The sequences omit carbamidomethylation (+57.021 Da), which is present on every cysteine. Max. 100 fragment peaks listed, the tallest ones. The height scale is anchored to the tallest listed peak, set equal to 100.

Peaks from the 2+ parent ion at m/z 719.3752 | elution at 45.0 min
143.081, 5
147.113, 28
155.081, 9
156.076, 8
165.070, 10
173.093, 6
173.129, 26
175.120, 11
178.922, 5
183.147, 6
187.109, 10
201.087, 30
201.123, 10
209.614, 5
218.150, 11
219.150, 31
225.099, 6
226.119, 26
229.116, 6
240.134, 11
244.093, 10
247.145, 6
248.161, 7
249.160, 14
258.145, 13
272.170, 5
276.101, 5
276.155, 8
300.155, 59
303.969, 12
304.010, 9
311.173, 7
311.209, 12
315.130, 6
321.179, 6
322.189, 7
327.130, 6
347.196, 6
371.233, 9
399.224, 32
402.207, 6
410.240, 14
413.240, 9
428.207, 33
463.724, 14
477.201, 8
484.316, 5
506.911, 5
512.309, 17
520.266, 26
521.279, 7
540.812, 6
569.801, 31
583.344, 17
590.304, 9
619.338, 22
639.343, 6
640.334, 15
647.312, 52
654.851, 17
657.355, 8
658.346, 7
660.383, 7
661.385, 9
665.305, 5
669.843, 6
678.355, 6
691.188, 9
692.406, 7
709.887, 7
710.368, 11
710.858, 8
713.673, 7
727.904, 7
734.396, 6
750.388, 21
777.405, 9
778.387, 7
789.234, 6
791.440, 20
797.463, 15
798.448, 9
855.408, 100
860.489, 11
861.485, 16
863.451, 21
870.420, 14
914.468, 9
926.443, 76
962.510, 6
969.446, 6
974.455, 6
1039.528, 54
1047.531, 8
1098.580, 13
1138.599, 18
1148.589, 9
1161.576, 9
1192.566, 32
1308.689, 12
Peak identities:
| m/z | ion |
|---|---|
| 173.093 | a2 |
| 175.120 | y1 |
| 201.087 | b2 |
| 201.123 | int EV-CO |
| 229.116 | int EV |
| 272.170 | y2 |
| 300.155 | b3 |
| 322.189 | int LAH |
| 399.224 | b4 |
| 428.207 | y9^2 |
| 463.724 | y10^2 |
| 484.316 | a5 |
| 512.309 | b5 |
| 520.266 | y11^2 |
| 569.801 | y12^2 |
| 583.344 | b6 |
| 619.338 | y13^2 |
| 647.312 | y7 |
| 710.368 | prec-H2O^2 |
| 710.858 | prec-NH3^2 |
| 791.440 | b8 |
| 855.408 | y9 |
| 926.443 | y10 |
| 1039.528 | y11 |
| 1138.599 | y12 |
Ranked matches:
* AEVVLAHAGSGSSPR, 0.99
Elemental formula: C60H100N20O21 | Mass error: -0.9 ppm | Intensity explained: 47% | Observed mass: 1436.736 Da | Cleavage: one end was not made by the enzyme | Stretches of unproven order: A1-E2, H7-A8, G9-S13

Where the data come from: Biological source: Bos taurus. Recorded for this sample: material: testes parenchyma. Protease for the digest: trypsin. Tandem mass spectra were obtained on Q Exactive by means of HCD fragmentation.